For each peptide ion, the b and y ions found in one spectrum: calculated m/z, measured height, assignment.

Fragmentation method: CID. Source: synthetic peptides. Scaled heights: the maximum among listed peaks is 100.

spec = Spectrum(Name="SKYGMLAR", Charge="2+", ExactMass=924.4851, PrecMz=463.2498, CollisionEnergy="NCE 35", mz=np.array([751.381,710.365,680.344,567.260,547.302,490.281,436.219,419.734,379.198,359.240,246.156,216.134,175.119]), relInt=np.array([2,100,2,2,40,4,4,6,13,5,2,22,3]), annotation=["b7+","y6+","b6+","b5+","y5+","y4+","b4+","y7++","b3+","y3+","y2+","b2+","y1+"])

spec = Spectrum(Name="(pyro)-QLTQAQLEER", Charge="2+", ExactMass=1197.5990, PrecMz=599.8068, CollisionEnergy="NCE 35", mz=np.array([1024.495,974.490,895.452,873.442,766.409,745.384,674.347,653.325,546.288,544.291,525.267,487.749,454.230,437.225,433.204,373.196,337.677,326.171,304.162,225.123,175.119]), relInt=np.array([18,3,35,6,77,61,51,54,100,18,77,75,33,28,62,6,3,16,34,23,11]), annotation=["b9+","y8+","b8+","y7+","b7+","y6+","y5+","b6+","y4+","y9++","b5+","y8++","b4+","y7++","y3+","y6++","y5++","b3+","y2+","b2+","y1+"])

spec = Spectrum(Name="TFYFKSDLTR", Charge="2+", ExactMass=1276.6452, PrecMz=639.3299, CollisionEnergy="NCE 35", mz=np.array([1103.541,1029.536,1002.493,889.409,866.473,774.382,719.405,687.350,591.310,588.806,559.255,515.272,504.278,433.740,412.187,389.251,360.206,276.167,249.123]), relInt=np.array([2,36,2,15,56,3,51,2,63,17,4,100,8,6,21,23,6,5,17]), annotation=["b9+","y8+","b8+","b7+","y7+","b6+","y6+","b5+","y5+","y9++","b4+","y8++","y4+","y7++","b3+","y3+","y6++","y2+","b2+"])

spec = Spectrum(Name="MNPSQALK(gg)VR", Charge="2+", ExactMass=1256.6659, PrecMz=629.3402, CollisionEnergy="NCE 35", mz=np.array([1083.562,1012.590,984.493,915.537,828.505,742.355,700.446,563.820,558.234,516.325,506.799,414.756,274.187,246.091]), relInt=np.array([3,15,3,2,4,3,8,5,2,8,100,2,4,4]), annotation=["b9+","y8+","b8+","y7+","y6+","b7+","y5+","y9++","b5+","y3+","y8++","y6++","y2+","b2+"])

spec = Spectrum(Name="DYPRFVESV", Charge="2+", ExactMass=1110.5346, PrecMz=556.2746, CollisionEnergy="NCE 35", mz=np.array([994.463,907.431,833.452,778.388,736.399,679.320,580.298,532.251,498.761,497.735,454.219,433.229,417.229,376.150,334.161,279.098,205.118]), relInt=np.array([16,58,100,44,3,5,5,7,28,34,5,2,61,2,12,26,20]), annotation=["b8+","b7+","y7+","b6+","y6+","b5+","y5+","b4+","y8++","b8++","b7++","y4+","y7++","b3+","y3+","b2+","y2+"])

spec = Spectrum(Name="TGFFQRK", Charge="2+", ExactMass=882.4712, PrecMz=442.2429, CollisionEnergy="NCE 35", mz=np.array([782.431,737.373,725.409,581.272,578.341,453.213,431.272,391.719,369.190,363.208,306.145,303.214,289.674,159.076,147.113]), relInt=np.array([3,11,13,1,74,2,34,56,4,100,21,13,9,16,3]), annotation=["y6+","b6+","y5+","b5+","y4+","b4+","y3+","y6++","b6++","y5++","b3+","y2+","y4++","b2+","y1+"])